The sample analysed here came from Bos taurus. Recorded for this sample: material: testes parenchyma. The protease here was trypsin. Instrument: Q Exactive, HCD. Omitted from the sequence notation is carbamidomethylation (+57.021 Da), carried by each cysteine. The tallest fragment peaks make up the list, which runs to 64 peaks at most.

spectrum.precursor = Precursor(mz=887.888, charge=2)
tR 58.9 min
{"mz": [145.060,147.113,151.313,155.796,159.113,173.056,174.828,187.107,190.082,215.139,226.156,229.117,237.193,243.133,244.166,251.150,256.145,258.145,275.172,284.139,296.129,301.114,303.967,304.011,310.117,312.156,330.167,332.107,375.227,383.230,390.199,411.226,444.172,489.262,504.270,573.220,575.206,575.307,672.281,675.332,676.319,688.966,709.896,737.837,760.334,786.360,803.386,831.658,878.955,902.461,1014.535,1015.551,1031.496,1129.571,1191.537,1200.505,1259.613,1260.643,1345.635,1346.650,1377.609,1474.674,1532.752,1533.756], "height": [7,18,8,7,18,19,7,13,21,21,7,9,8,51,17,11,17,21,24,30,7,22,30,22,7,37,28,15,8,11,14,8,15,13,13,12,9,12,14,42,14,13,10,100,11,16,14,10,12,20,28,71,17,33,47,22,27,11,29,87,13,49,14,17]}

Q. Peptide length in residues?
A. Residue count: 15.

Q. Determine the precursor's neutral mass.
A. The neutral mass is 1773.761 Da, from (m/z − 1.00728) × 2.

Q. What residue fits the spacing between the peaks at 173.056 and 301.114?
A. A residue mass of 128.059, that of glutamine (Q), matches the observed gap of 128.058.

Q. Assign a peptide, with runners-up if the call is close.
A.
#1 DGQPWCEVQGEVDQK (prob. 99%)

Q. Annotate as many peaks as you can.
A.
| m/z | ion |
|---|---|
| 145.060 | a2+ |
| 147.113 | y1+ |
| 173.056 | b2+ |
| 258.145 | y2-NH3+ |
| 275.172 | y2+ |
| 301.114 | b3+ |
| 390.199 | y3+ |
| 444.172 | int(PWC) |
| 489.262 | y4+ |
| 672.281 | int(PWCEV) |
| 675.332 | y6+ |
| 737.837 | y12++ |
| 786.360 | y7-NH3+ |
| 803.386 | y7+ |
| 902.461 | y8+ |
| 1031.496 | y9+ |
| 1191.537 | y10+ |
| 1377.609 | y11+ |
| 1474.674 | y12+ |
Probably mixed in: LESVSEDPTQLAEVEK [z=2] - b2+ 243.133, b3+ 330.167, y3+ 375.227, y4+ 504.270, y5+ 575.307, b7+ 760.334, y10+ 1129.571